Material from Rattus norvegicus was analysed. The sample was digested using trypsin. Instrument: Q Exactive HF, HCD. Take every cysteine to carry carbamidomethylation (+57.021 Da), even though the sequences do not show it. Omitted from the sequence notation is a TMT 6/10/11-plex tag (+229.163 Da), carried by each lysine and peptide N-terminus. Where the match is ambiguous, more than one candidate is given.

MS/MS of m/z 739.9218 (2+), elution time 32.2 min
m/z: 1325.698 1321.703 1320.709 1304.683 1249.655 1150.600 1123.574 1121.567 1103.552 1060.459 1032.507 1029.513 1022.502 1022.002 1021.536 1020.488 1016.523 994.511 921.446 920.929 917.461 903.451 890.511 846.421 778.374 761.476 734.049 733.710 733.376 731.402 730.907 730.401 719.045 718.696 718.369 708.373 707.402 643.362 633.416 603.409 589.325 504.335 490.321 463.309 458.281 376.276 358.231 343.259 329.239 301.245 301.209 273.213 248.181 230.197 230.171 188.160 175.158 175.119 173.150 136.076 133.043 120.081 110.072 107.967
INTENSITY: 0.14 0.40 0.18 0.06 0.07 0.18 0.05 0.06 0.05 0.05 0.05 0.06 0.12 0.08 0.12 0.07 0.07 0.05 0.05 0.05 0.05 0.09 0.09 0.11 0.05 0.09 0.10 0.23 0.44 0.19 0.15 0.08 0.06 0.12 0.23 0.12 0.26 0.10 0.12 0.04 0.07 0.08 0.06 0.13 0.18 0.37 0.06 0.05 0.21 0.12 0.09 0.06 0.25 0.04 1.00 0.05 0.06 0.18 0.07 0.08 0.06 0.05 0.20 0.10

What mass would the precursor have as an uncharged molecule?
1477.829 Da, found by subtracting 1.00728 from the m/z and multiplying the difference by 2.

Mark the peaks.
whole tag 230.171, a1 301.245, b1 329.239, y1 376.276, b2 458.281, y2 463.309, b3 589.325, y4 633.416, b4 718.369, precursor-H2O²⁺ 730.907, precursor-NH3²⁺ 731.402, y5 761.476, b5 846.421, y6 890.511, b6 903.451, b7 1016.523, y7 1021.536, b8 1103.552, y8 1150.600

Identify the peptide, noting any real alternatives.
VEMEQGLSK
Assignment confidence: secure, 99%

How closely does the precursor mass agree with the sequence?
Theoretical m/z 739.9181; mass error +5.0 ppm.

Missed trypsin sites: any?
There are none.

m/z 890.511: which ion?
The ion y6 gives the peak at m/z 890.511; it corresponds to the last 6 residues (EQGLSK), charge 1+.

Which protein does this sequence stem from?
Hexokinase-2 (Hk2, P27881), residues 493 to 501.